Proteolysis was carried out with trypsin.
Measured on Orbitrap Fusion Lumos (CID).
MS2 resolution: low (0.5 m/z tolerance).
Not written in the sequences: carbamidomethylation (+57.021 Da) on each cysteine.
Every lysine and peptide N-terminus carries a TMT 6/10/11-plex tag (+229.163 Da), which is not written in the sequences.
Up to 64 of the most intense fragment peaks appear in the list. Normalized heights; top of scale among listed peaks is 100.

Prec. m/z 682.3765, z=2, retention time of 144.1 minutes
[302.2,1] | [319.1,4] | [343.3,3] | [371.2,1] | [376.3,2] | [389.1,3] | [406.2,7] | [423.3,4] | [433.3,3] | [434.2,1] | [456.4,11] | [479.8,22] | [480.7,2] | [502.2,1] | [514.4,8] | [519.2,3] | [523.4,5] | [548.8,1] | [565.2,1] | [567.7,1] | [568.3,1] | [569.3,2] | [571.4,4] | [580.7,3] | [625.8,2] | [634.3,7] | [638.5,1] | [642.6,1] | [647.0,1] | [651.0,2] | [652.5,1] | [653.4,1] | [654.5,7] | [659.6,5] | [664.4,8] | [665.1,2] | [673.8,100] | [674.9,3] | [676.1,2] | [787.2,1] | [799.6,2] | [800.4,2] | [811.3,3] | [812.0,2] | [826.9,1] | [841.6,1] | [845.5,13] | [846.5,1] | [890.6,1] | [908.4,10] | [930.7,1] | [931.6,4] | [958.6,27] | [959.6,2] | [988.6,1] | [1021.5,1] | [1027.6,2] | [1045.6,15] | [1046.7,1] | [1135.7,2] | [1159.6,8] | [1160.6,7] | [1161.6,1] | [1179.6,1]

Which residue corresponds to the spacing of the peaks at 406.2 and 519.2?
Taking the difference yields 113.0, in agreement with leucine or isoleucine (L/I), residue mass 113.1.

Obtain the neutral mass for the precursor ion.
The expression (m/z − 1.00728) × 2 evaluates to 1362.738 Da.

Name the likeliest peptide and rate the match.
ILPEYLSNW [0.99]

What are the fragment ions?
m/z 673.8: precursor-H2O^2
m/z 958.6: b6
m/z 1045.6: b7
m/z 845.5: b5
m/z 456.4: b2
m/z 908.4: y7
m/z 1159.6: b8
m/z 1160.6: b8+i
m/z 654.5: a4
m/z 406.2: y3
m/z 319.1: y2
m/z 811.3: y6
m/z 343.3: b1
m/z 389.1: y3-NH3
m/z 519.2: y4
m/z 959.6: b6+i
m/z 846.5: b5+i
m/z 1046.7: b7+i

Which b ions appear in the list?
b1, b2, b5, b6, b7 and b8.

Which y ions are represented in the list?
y2, y3, y4, y6 and y7.

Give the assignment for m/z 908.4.
m/z 908.4 is labelled y7, which refers to the last 7 residues (PEYLSNW), charge 1+.

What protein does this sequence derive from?
Apoptosis-inducing factor 1, mitochondrial (AIFM1, O95831), residues 343 to 351.